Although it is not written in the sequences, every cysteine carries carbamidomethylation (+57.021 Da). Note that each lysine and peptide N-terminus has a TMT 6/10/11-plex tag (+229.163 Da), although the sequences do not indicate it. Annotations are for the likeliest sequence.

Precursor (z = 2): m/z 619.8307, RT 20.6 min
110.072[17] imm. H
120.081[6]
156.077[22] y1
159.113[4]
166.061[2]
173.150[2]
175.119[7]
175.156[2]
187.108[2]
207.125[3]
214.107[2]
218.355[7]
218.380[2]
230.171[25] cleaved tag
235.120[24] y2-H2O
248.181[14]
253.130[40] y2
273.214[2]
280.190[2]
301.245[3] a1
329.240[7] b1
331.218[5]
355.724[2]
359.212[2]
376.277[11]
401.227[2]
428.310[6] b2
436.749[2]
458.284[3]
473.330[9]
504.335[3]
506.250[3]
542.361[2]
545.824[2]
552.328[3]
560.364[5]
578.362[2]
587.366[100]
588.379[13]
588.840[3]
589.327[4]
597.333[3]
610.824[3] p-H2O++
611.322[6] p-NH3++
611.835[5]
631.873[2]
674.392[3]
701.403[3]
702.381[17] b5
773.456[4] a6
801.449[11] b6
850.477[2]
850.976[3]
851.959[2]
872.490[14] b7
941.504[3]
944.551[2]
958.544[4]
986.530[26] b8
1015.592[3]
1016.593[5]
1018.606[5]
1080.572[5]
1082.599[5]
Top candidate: VVGGCVANPH (very strong)
Mods: only the fixed ones
Monoisotopic mass: 1237.6440 Da
Precursor error: +2.3 ppm
Bonds covered: 7 of 9
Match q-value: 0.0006
Protein: Plasminogen (Plg, Q01177)
Position in protein: 582-591
Peptide ends: one end was not made by the enzyme
Order taken from the database: G3-C5

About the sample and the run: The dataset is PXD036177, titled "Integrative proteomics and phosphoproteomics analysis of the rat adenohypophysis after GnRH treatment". Sample origin: Rattus norvegicus. Recorded for this sample: material: adenohypophysis; multiplexed conditions: negative control and GnRH (gonadorelin) treated. The digestion used trypsin. Acquisition details: instrument Q Exactive HF, fragmentation HCD.